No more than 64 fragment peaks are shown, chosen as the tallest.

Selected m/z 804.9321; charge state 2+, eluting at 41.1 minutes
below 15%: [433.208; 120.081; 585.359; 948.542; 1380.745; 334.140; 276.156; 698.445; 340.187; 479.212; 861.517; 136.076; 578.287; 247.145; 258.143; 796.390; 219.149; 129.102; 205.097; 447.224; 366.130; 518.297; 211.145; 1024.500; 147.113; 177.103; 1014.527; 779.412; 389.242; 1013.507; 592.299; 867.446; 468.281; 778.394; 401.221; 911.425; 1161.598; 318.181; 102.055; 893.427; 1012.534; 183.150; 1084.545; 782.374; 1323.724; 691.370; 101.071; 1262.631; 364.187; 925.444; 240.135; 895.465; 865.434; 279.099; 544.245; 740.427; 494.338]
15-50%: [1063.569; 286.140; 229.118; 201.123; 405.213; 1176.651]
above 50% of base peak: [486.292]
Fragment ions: 147.113 y1 +K | 276.156 y2 +E | 389.242 y3 +I | 486.292 y4 +P | 585.359 y5 +V | 698.445 y6 +L | 861.517 y7 +Y | 948.542 y8 +S | 1063.569 y9 +D | 1176.651 y10 +I | 1323.724 y11 +F | 1380.745 y12 +G | 229.118 b2 +VE | 286.140 b3 +G | 433.208 b4 +F | 1024.500 b9 | 129.102 y1-18 | 468.281 y4-18 | 201.123 a2 | 258.143 a3 | 405.213 a4 | 177.103 internal-GF-28 | 183.150 internal-PI-28 | 205.097 internal-GF | 211.145 internal-PI | 318.181 internal-GFI | 334.140 internal-EGF | 340.187 internal-PIE | 364.187 internal-SYL | 366.130 internal-DSY | 447.224 internal-EGFI | 479.212 internal-IDSY | 102.055 immonium E | 120.081 immonium F | 136.076 immonium Y
Candidates, best first: {"VEGFIDSYLVPIEK": 0.99}
Chemical formula: C76H117N15O23
Theoretical neutral mass: 1607.8447 Da
Precursor mass error: +3.1 ppm
Share of listed intensity explained: 84%
Bond coverage: 12 of 13
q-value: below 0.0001
Protein: Acyl-(Acyl-carrier-protein) desaturase (Celly_1131, F0RFL1)
Protein positions: 18-31
Taxon: Cellulophaga lytica
Order not shown by the fragments: V1-E2

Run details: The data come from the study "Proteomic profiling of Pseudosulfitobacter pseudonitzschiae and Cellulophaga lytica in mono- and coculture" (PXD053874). The study covers Cellulophaga lytica and Pseudosulfitobacter pseudonitzschiae. The sample: material: cells from agar colonies; medium: RMAR agar (1.2% agar). For digestion, trypsin was used. For these measurements the instrument was Orbitrap Exploris 480 and fragmentation was done by HCD.